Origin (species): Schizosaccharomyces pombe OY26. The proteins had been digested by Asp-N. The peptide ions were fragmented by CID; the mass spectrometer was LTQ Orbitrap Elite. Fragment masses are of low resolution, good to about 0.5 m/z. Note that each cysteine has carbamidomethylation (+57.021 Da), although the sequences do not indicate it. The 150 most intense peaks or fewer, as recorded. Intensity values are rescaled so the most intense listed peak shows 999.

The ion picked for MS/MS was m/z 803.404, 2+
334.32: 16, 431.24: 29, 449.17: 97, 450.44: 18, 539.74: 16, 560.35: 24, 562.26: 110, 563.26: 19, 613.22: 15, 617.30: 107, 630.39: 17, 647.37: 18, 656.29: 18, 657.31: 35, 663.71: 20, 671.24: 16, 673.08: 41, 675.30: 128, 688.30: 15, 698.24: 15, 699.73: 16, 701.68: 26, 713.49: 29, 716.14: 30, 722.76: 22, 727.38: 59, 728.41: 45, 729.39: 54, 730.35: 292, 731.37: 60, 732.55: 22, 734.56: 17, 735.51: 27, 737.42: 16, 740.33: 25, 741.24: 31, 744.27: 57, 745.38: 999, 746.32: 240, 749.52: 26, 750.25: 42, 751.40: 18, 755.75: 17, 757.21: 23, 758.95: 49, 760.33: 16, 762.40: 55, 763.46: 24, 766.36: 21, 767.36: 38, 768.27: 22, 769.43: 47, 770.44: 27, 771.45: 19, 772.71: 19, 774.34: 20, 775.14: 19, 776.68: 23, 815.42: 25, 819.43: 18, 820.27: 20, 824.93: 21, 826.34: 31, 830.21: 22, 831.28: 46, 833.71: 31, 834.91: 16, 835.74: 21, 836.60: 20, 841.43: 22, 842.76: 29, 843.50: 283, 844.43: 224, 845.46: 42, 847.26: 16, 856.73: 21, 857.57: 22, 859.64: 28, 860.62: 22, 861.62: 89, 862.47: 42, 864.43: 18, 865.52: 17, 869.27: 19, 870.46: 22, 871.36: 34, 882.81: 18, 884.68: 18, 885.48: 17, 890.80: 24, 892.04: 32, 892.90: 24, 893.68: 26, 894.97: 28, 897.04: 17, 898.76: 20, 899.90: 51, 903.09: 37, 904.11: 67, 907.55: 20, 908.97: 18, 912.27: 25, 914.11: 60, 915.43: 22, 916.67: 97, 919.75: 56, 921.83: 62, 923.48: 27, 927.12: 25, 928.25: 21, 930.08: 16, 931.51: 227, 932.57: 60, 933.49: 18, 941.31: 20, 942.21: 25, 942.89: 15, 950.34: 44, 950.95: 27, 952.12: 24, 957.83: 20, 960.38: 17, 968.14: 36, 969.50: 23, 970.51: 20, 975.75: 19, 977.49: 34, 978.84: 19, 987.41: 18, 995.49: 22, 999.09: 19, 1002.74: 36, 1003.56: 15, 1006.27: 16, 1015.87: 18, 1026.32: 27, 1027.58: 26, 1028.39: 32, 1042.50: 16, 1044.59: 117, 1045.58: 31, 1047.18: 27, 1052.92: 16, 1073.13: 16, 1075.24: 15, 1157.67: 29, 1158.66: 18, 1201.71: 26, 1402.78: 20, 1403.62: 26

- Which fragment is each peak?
  745.38 y8
844.43 y9
931.51 y10
1044.59 y11
1157.67 y12
449.17 b3
562.26 b4
675.30 b5
762.40 b6
861.62 b7
1045.58 b9
1201.71 b10
727.38 y8-H2O
431.24 b3-H2O
657.31 b5-H2O
843.50 b7-H2O
563.26 b4 M+1
746.32 y8 M+1
763.46 b6 M+1
845.46 y9 M+1
862.47 b7 M+1
932.57 y10 M+1
1158.66 y12 M+1

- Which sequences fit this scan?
  DFWILSVPSRGGSNA, near certain, 99%

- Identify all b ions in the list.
  b3, b4, b5, b6, b7, b9 and b10.

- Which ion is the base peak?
  The signal at m/z 745.38 corresponds to y8, namely the last 8 residues (PSRGGSNA), charge 1+.